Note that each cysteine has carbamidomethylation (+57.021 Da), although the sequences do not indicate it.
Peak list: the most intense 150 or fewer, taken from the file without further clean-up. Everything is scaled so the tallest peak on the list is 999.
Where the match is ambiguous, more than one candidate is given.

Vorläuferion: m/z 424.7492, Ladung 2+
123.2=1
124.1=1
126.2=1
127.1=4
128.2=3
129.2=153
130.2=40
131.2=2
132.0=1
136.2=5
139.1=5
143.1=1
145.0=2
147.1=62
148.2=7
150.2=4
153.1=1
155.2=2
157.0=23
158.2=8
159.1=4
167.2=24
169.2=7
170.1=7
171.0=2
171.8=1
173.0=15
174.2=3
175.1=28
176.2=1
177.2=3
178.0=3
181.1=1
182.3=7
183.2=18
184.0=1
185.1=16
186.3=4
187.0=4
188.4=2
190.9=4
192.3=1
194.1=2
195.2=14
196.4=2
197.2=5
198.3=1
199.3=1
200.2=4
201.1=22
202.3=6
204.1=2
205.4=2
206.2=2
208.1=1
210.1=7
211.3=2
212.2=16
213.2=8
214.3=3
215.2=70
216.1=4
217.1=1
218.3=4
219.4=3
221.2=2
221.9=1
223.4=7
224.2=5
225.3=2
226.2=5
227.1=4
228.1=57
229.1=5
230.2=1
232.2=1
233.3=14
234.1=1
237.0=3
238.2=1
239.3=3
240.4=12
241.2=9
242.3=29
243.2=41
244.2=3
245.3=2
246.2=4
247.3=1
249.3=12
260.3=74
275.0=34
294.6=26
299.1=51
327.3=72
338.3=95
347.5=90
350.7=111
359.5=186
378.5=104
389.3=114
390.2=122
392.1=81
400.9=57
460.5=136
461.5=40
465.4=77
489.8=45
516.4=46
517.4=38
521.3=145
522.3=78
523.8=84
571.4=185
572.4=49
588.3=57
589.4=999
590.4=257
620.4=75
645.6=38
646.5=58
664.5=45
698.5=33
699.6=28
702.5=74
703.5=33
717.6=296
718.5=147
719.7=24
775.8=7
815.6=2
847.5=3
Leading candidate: MKELSLK, very strong, 99%
Mods: none
Chemical formula: C37H69N9O11S
Calculated monoisotopic mass: 847.4837 Da
Mass error: +0.1 ppm
Explained intensity: 53%
Bond coverage: 5 of 6
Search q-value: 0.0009
Observed mass: 847.484 Da
Assignments:
147.1	y(1) +K
347.5	y(3) +SL
460.5	y(4) +L
589.4	y(5) +E
717.6	y(6) +K
359.5	y(6)^2
389.3	b(3) +MKE
702.5	b(6) +LSL
129.2	y(1)-18
571.4	b(5)-18
461.5	y(4) M+1
590.4	y(5) M+1
703.5	b(6) M+1
718.5	y(6) M+1

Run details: Organism(s): Homo sapiens. Conditions of this sample: strain: SKOV3; material: cell lysate; health: ovarian cancer; treatment: CDIPTOSP RNA bait; extract: RNA pulldown, in-gel digest. The peptides come from proteins digested with trypsin. Mass spectrometer: LTQ Orbitrap Velos. MS2 resolution: low (0.5 m/z tolerance).